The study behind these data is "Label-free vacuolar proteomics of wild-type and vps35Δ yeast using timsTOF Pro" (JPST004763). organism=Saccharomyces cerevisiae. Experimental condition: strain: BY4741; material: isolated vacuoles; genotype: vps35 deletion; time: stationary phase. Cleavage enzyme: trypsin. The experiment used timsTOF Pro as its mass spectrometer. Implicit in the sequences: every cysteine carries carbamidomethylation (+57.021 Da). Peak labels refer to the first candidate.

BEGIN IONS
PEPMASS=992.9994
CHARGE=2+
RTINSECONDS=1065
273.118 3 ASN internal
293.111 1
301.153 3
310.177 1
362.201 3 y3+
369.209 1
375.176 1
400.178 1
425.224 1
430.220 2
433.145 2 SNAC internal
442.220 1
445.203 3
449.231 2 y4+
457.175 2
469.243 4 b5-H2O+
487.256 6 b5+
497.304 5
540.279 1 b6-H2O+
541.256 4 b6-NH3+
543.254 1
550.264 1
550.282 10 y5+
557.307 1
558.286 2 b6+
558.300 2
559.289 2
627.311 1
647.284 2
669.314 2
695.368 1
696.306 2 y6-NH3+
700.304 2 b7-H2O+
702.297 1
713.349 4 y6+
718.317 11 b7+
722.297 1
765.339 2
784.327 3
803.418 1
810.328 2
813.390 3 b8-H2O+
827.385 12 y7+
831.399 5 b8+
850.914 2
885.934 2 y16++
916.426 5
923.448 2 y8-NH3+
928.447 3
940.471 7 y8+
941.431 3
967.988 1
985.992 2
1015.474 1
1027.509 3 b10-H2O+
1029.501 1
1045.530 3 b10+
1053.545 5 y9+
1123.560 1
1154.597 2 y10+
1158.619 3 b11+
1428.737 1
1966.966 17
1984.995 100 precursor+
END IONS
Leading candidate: ITASNACLTIINYTSNTK (99%)
PTMs: only the fixed ones
Protein: Guanine nucleotide-binding protein subunit gamma (STE18, P18852)
Taxon: Saccharomyces cerevisiae
Measured neutral mass: 1983.984 Da